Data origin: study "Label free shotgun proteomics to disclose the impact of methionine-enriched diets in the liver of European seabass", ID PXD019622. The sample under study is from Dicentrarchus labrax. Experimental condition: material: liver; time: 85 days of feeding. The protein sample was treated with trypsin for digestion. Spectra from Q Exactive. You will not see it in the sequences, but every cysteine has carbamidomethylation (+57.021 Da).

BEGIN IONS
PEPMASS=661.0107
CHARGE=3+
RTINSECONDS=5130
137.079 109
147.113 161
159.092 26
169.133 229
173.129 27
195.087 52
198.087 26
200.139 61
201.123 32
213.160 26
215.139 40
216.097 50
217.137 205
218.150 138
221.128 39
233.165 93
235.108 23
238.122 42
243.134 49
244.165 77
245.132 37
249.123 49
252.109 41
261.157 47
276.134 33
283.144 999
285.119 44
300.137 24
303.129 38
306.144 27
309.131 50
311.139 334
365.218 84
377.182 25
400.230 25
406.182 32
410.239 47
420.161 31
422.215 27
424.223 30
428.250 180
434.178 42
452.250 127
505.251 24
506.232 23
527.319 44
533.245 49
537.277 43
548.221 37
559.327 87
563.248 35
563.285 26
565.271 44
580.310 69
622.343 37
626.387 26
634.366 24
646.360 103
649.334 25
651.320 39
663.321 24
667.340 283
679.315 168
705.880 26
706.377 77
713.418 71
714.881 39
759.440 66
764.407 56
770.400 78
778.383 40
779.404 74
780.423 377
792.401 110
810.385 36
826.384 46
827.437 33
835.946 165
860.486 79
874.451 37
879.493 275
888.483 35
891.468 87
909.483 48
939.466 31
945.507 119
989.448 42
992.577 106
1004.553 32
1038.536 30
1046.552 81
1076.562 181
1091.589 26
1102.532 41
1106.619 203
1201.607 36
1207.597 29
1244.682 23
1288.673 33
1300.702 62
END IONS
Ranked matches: {"YFIEQGHNIVLSQSFAK": 0.99}
Mods: none; Elemental formula: C92H137N23O26; Calculated mass: 1980.0105 Da; Error: -0.1 ppm; Explained intensity: 61%; Protein match: Aspartate aminotransferase (LOC127351628, A0A8C4EX40); Residues whose order the peaks leave open: none
Marked peaks:
- 147.113: y(1)
- 218.150: y(2)
- 365.218: y(3)
- 452.250: y(4)
- 580.310: y(5)
- 667.340: y(6)
- 780.423: y(7)
- 879.493: y(8)
- 992.577: y(9)
- 1106.619: y(10)
- 622.343: y(11)++
- 1300.702: y(12)
- 714.881: y(13)++
- 779.404: y(14)++
- 835.946: y(15)++
- 909.483: y(16)++
- 311.139: b(2)
- 424.223: b(3)
- 989.448: b(8)
- 1102.532: b(9)
- 1201.607: b(10)
- 200.139: y(2)-H2O
- 201.123: y(2)-NH3
- 563.285: y(5)-NH3
- 649.334: y(6)-H2O
- 705.880: y(13)-H2O++
- 706.377: y(13)-NH3++
- 770.400: y(14)-H2O++
- 827.437: y(15)-NH3++
- 283.144: a(2)
- 195.087: internal GH
- 198.087: internal SQ-H2O
- 213.160: internal IV
- 215.139: internal IE-CO
- 216.097: internal SQ
- 233.165: internal FI-CO
- 235.108: internal SF
- 243.134: internal IE
- 252.109: internal HN
- 261.157: internal FI
- 285.119: internal SQS-H2O
- 303.129: internal SQS
- 306.144: internal SFA
- 309.131: internal GHN
- 422.215: internal GHNI
- 428.250: internal VLSQ